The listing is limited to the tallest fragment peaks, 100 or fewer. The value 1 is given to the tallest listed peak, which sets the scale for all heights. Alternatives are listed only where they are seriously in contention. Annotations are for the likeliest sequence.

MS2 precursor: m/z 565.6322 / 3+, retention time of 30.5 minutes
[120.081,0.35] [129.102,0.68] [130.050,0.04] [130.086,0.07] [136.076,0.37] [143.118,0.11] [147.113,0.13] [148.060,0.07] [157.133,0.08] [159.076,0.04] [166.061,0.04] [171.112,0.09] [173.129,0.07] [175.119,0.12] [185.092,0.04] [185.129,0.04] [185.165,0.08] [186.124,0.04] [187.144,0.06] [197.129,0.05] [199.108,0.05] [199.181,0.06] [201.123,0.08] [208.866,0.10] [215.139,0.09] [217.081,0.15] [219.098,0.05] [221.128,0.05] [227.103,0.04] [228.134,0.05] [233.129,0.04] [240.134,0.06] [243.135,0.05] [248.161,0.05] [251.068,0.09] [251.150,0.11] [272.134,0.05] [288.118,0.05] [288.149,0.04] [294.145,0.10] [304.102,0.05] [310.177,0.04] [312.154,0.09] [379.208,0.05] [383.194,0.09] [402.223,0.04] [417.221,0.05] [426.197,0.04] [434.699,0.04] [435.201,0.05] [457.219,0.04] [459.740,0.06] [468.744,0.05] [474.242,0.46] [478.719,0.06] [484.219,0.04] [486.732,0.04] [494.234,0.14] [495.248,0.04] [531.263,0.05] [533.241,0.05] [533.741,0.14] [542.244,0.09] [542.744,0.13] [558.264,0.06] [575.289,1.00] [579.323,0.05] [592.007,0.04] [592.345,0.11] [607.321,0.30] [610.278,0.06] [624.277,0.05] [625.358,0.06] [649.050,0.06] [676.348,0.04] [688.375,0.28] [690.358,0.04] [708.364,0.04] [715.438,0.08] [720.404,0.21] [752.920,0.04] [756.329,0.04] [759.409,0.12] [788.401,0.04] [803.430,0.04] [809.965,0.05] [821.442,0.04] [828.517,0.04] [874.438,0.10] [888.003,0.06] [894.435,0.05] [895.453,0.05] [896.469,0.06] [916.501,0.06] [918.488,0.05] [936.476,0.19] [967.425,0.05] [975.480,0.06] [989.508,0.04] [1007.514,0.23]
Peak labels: int(AI-CO) = 157.13, int(TG) = 159.08, y1 = 175.12, int(AI) = 185.13, int(LT-CO) = 187.14, int(LT-H2O) = 197.13, int(LT) = 215.14, int(TD) = 217.08, b2 = 251.15, y2-NH3 = 272.13, int(TDA) = 288.12, y5²⁺ = 288.15, b3 = 379.21, b7-H2O²⁺ = 402.22, y3 = 417.22, y4-NH3 = 457.22, b8-H2O²⁺ = 459.74, b8²⁺ = 468.74, y4 = 474.24, b4 = 494.23, y5-NH3 = 558.26, y5 = 575.29, a5 = 579.32, b5 = 607.32, y6 = 688.38, b6 = 720.40, y7 = 759.41, b7 = 821.44, y8 = 874.44, b8 = 936.48, y9 = 975.48, b9-H2O = 989.51, b9 = 1007.51
Suggested sequence: IHQDLLTDAITGQNR [99%]
Modified residues: none
Formula: C71H119N23O25
Monoisotopic mass: 1693.8747 Da
Mass error: +0.0 ppm
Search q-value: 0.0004
Measured neutral mass: 1693.875 Da
Stretches of unproven order: I1-H2, Q13-N14

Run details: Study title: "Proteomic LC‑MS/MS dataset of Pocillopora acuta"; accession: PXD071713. Source organism: Pocillopora acuta. Peptides were generated by digestion with trypsin. Spectra were recorded on Q Exactive HF using HCD fragmentation.